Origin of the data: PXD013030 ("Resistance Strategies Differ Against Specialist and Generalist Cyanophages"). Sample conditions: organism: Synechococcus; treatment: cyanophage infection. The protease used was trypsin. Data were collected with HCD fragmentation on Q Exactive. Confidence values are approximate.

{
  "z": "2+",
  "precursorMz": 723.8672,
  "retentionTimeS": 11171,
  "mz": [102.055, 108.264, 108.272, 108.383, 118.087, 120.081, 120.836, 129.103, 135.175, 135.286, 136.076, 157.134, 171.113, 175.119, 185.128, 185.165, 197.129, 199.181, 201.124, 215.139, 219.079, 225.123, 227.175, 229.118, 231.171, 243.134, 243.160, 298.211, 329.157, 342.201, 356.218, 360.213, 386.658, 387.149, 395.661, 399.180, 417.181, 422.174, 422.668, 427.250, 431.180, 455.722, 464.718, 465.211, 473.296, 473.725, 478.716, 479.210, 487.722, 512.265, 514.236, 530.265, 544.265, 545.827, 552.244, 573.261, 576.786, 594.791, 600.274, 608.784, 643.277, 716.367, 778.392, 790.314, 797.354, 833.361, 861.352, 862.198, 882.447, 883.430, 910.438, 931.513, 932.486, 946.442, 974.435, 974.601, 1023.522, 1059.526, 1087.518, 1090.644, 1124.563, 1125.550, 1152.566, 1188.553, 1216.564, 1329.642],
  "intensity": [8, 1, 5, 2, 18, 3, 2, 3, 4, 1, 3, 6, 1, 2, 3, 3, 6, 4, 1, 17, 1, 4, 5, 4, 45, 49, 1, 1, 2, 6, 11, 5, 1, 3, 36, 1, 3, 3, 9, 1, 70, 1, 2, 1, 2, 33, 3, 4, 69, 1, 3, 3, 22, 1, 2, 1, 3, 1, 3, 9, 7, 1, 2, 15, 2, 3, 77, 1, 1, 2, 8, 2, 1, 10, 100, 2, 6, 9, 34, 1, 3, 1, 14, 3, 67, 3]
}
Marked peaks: 118.087: y1+, 231.171: y2+, 360.213: y3+, 473.296: y4+, 329.157: b3+, 514.236: b5+, 643.277: b6+, 790.314: b7+, 395.661: b7++, 861.352: b8+, 431.180: b8++, 974.435: b9+, 487.722: b9++, 1087.518: b10+, 544.265: b10++, 1216.564: b11+, 608.784: b11++, 1329.642: b12+, 342.201: y3-H2O+, 386.658: b7-H2O++, 387.149: b7-NH3++, 797.354: b8-CH4SO+, 422.174: b8-H2O++, 422.668: b8-NH3++, 910.438: b9-CH4SO+, 478.716: b9-H2O++, 479.210: b9-NH3++, 1023.522: b10-CH4SO+, 1152.566: b11-CH4SO+, 600.274: b11-NH3++, 833.361: a8+, 946.442: a9+, 1059.526: a10+, 157.134: internal-AI-CO, 185.128: internal-AI, 199.181: internal-II-CO, 215.139: internal-IE-CO, 219.079: internal-M[+15.9949]A, 225.123: internal-IE-H2O, 227.175: internal-II, 243.134: internal-IE, 298.211: internal-AII, 356.218: internal-IIE, 102.055: immonium E
Candidates:
1) RGDNAEM[+15.9949]AIIELV (99%)
Modifications: oxidation on M7; Elemental formula: C60H103N17O22S; Precursor mass error: +1.0 ppm; Explained intensity: 87%